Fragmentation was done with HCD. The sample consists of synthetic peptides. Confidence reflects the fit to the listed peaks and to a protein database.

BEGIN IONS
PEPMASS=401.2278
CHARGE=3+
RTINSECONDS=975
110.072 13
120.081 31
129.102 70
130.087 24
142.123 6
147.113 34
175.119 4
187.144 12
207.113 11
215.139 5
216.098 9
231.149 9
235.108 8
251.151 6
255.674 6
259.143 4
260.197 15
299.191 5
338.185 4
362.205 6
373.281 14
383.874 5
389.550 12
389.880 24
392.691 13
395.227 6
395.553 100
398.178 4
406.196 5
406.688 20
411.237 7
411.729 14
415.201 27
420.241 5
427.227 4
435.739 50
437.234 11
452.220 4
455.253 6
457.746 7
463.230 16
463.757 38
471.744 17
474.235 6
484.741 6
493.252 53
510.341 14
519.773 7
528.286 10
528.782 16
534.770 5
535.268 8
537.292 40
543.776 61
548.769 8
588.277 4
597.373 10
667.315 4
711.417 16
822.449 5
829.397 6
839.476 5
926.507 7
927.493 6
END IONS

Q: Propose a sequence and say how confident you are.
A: KFSQNSHLIK
P(correct): 0.99
Alternative assignments: -

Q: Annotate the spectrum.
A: imm(H) at 110.072, imm(F) at 120.081, y1-H2O+ at 129.102, y1-NH3+ at 130.087, y1+ at 147.113, y3++ at 187.144, int FS-CO at 207.113, int SQ at 216.098, int FS at 235.108, int HL at 251.151, y4++ at 255.674, b2-NH3+ at 259.143, y2+ at 260.197, y5++ at 299.191, int SHL at 338.185, y3+ at 373.281, prec-H2O+++ at 395.227, prec-NH3+++ at 395.553, b7-H2O++ at 406.196, b7-NH3++ at 406.688, y7-H2O++ at 411.237, y7-NH3++ at 411.729, b7++ at 415.201, y7++ at 420.241, b8-NH3++ at 463.230, y8++ at 463.757, b8++ at 471.744, b4-NH3+ at 474.235, y4+ at 510.341, b9-NH3++ at 519.773, b9++ at 528.286, y9-NH3++ at 528.782, y9++ at 537.292, b5-NH3+ at 588.277, y5+ at 597.373, y6+ at 711.417, y7-NH3+ at 822.449, b7+ at 829.397, y7+ at 839.476, y8+ at 926.507

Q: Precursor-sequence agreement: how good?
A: The computed m/z is 401.2278; the error is therefore +0.1 ppm.